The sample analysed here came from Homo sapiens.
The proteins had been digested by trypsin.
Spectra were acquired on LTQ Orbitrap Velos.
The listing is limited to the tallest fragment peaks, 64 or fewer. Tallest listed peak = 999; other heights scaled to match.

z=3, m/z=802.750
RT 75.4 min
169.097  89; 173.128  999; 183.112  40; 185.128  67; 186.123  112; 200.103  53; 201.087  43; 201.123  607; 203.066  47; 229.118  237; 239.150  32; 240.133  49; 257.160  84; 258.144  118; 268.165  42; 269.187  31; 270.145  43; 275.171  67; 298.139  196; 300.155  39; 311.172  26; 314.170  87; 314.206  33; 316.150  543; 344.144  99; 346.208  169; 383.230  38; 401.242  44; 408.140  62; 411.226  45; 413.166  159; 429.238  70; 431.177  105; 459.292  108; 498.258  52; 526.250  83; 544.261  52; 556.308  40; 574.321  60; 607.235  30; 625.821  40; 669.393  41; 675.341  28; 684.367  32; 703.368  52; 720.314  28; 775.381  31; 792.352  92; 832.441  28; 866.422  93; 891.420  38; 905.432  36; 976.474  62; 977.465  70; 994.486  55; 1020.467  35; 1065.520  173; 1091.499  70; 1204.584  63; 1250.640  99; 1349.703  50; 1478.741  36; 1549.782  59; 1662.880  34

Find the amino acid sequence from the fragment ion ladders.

The precursor m/z of 802.750 at charge 3+ translates to a neutral mass of 2405.228 Da.

y ions read from the C-terminal end; the starting point is water plus a proton (19.018):
y2 275.171: +256.153 = a gap (could be K + Q, in either order)
y3 346.208: +71.037 = A
y4 459.292: +113.084 = L/I
y5 574.321: +115.029 = D
y6 703.368: +129.047 = E
y7 866.422: +163.054 = Y
y8 994.486: +128.064 = Q
y9 1065.520: +71.034 = A
y10 1250.640: +185.120 = K(+57.02)
y11 1349.703: +99.063 = V
y12 1478.741: +129.038 = E
y13 1549.782: +71.041 = A
y14 1662.880: +113.098 = L/I
From the end of the y ladder to the whole peptide (MH+): 743.36 = unidentified residues

b ladder from the N-terminus, baseline proton = 1.007:
b2 201.123: +200.116 = a gap (could be L/I + S, or T + V, in either order)
b3 316.150: +115.027 = D
b4 429.238: +113.088 = L/I
b5 544.261: +115.023 = D

The complement of y 1662.880 lies 200.10 from b 544.261: a gap (could be L/I + S, or T + V, in either order)

From these steps alone: [200.116 Da]DLD[200.10 Da]LAEVK(cam)AQYEDLA[256.153 Da]. L = Leu or Ile.

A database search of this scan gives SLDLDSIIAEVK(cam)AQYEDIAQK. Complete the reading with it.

Gap 200.116 -> SL (200.116)
Gap 200.10 -> SI (200.116)
Gap 256.153 -> QK (256.154)
Calculated mass 2405.233 Da; observed 2405.228 Da.

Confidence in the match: 0.90
Fragment matches:
173.128  a2
183.112  b2-H2O
185.128  internal-IA
200.103  internal-AQ
201.087  internal-AE
201.123  b2
203.066  internal-DS
229.118  internal-LD
257.160  y2-H2O
258.144  y2-NH3
275.171  y2
298.139  b3-H2O
300.155  internal-AEV
314.170  internal-IAE
314.206  internal-SII
316.150  b3
344.144  internal-DLD
346.208  y3
401.242  a4
408.140  internal-YED
411.226  b4-H2O
429.238  b4
431.177  internal-DLDS
459.292  y4
526.250  b5-H2O
544.261  b5
556.308  y5-H2O
574.321  y5
625.821  y10²⁺
703.368  y6
866.422  y7
976.474  y8-H2O
977.465  y8-NH3
994.486  y8
1065.520  y9
1250.640  y10
1349.703  y11
1478.741  y12
1549.782  y13
1662.880  y14